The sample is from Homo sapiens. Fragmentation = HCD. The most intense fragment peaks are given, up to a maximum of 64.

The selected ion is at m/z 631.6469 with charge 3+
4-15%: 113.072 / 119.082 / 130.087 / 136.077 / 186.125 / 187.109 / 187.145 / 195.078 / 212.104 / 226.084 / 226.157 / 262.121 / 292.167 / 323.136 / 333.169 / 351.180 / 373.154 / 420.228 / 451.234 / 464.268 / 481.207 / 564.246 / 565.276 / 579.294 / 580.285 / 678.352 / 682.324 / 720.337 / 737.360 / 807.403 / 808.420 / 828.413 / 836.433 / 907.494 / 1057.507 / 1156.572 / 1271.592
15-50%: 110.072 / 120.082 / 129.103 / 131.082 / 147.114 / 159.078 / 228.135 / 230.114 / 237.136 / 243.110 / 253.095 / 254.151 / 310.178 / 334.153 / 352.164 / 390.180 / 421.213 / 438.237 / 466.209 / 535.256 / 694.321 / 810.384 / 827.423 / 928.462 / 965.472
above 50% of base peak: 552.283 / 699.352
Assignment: GTINVHDVETQFNQYK
Confidence in the match: 99%
Not ruled out: none
Modifications: none
Formula: C83H125N23O28
Calculated monoisotopic mass: 1891.9064 Da
Mass error: +6.6 ppm
Explained intensity: 80%
Bonds covered: 11 of 15
Source protein: Mucin-1 (MUC1, P15941)
Position in protein: 1110-1125
Taxon: Homo sapiens
Neutral mass: 1891.919 Da
Residues the ladder does not order: G1-T2, I3-H6
Identified fragments: 147.11 = y1 | 310.18 = y2 | 438.24 = y3 | 552.28 = y4 | 699.35 = y5 | 827.42 = y6 | 928.46 = y7 | 1057.51 = y8 | 1156.57 = y9 | 1271.59 = y10 | 159.08 = b2 | 737.36 = b7 | 836.43 = b8 | 965.47 = b9 | 129.10 = y1-H2O | 130.09 = y1-NH3 | 292.17 = y2-H2O | 420.23 = y3-H2O | 421.21 = y3-NH3 | 535.26 = y4-NH3 | 682.32 = y5-NH3 | 810.38 = y6-NH3 | 254.15 = b3-H2O | 720.34 = b7-NH3 | 131.08 = a2 | 212.10 = internal TQ-H2O | 228.14 = internal IN | 230.11 = internal TQ | 237.14 = internal VH | 243.11 = internal NQ | 253.10 = internal HD | 262.12 = internal FN | 351.18 = internal NVH | 352.16 = internal VHD | 390.18 = internal QFN | 451.23 = internal VHDV | 464.27 = internal INVH | 466.21 = internal NVHD | 481.21 = internal HDVE | 110.07 = H immonium | 120.08 = F immonium | 136.08 = Y immonium